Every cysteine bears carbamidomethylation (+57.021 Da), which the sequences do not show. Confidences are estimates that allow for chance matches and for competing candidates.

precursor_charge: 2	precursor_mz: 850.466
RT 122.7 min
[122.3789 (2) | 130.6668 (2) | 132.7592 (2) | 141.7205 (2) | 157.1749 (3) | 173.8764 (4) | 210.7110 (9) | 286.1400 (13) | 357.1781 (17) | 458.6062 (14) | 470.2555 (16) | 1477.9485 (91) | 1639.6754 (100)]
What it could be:
1) [+27.9949]-SAVAILEQLGLVDTSR | 40%
Annotated peaks:
- 357.1781: b4+
- 470.2555: b5+
- 286.1400: b3+

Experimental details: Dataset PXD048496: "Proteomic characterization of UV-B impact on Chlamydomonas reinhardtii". Origin (species): Chlamydomonas reinhardtii. Sample details: material: cells, membrane-enriched pellet; treatment: UV-B; time: 16 h; medium: High Salt Medium. The sample was digested using trypsin. The measurements were made on Q Exactive HF.